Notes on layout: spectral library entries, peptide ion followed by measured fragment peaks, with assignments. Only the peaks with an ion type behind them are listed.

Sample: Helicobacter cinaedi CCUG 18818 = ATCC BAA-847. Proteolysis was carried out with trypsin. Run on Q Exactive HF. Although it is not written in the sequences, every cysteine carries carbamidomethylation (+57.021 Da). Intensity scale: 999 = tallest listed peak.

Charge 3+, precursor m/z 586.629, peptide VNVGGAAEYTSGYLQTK
129.102;259 = y1-H2O
136.076;999 = immonium Y
147.113;138 = y1
186.087;76 = GGA internal
186.124;180 = a2
197.092;111 = b2-NH3
201.087;77 = AE internal
214.119;579 = b2
242.151;109 = LQ internal
248.160;211 = y2
257.125;75 = GGAA internal
308.125;138 = SGY internal
358.212;111 = y3-H2O
359.193;131 = y3-NH3
376.219;146 = y3
489.303;206 = y4
552.276;91 = b7-NH3
652.365;121 = y5
681.321;100 = b8-NH3
698.350;120 = b8
709.389;392 = y6
796.420;516 = y7
897.469;253 = y8
1042.529;77 = y9-H2O
1060.535;76 = y9
How sure: confident

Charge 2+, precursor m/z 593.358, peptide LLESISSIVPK
129.102;103 = y1-H2O
147.113;113 = y1
199.180;999 = a2
215.139;74 = LE-CO internal
226.154;89 = y2-H2O
227.175;379 = b2
243.135;80 = LE internal
244.165;713 = y2
270.144;107 = SIS-H2O internal
288.155;98 = SIS internal
343.234;157 = y3
387.223;64 = SSIV internal
425.238;64 = b4-H2O
543.351;57 = y5
630.381;207 = y6
743.467;61 = y7
830.498;218 = y8
941.533;53 = y9-H2O
959.540;338 = y9
1072.624;57 = y10
How sure: confident

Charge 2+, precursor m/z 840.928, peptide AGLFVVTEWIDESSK
120.081;711 = immonium F
129.102;153 = y1-H2O
147.113;150 = y1
159.092;170 = immonium W
219.149;289 = FV-CO internal
242.150;900 = b3
247.146;262 = FV internal
318.181;203 = GLF internal
321.177;269 = y3
361.223;435 = a4
389.216;487 = b4
450.219;373 = y4
460.291;383 = a5
488.289;288 = b5
565.246;617 = y5
678.331;362 = y6
864.409;569 = y7
993.452;335 = y8
1094.500;947 = y9
1193.568;999 = y10
1292.639;451 = y11
How sure: confident

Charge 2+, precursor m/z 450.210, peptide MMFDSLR
104.053;292 = immonium M
120.081;270 = immonium F
158.092;46 = y1-NH3
175.121;180 = y1
235.093;382 = a2
263.085;63 = b2
271.177;41 = y2-NH3
350.135;63 = FDS internal
358.210;48 = y3-NH3
375.235;563 = y3
473.237;40 = y4-NH3
490.262;268 = y4
620.303;67 = y5-NH3
637.331;999 = y5
768.371;519 = y6
How sure: confident